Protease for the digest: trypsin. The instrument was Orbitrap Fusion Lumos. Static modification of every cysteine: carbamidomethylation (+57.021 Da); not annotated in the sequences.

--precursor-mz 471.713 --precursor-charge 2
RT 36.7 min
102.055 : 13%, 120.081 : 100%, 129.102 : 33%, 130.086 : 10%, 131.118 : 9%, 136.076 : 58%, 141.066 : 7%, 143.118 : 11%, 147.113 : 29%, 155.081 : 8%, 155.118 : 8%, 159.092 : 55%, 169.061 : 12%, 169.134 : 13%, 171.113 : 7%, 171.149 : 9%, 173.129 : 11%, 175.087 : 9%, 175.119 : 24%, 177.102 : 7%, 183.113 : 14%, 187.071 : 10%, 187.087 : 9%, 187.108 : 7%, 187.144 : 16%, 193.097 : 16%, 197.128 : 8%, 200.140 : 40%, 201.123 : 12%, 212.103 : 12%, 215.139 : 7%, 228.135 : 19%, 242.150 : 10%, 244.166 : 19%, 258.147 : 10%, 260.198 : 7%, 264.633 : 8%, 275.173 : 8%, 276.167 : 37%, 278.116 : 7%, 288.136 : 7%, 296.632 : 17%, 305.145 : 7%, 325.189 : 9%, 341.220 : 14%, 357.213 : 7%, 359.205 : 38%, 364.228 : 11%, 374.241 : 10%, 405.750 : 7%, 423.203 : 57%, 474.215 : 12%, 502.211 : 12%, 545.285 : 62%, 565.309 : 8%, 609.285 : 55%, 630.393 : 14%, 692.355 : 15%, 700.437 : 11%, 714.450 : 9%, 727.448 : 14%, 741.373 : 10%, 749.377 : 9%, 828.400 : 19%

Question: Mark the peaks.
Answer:
175.119,y1 +R
276.167,y2 +T
423.203,y3 +M(+15.99)
609.285,y4 +W
305.145,y4 2+
187.071,b2 +EG
359.205,y3-CH4SO
545.285,y4-CH4SO
296.632,y4-NH3 2+
692.355,y5-CH4SO
749.377,y6-CH4SO
169.061,b2-H2O
502.211,b4-H2O
102.055,a1
120.081,imm(F)
159.092,imm(W)

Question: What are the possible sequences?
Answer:
#1 EGFWM(+15.99)TR (high, 98%)

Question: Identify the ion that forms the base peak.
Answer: Assignment for m/z 120.081: imm(F), i.e. the immonium ion of phenylalanine.

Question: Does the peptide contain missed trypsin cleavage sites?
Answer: Zero.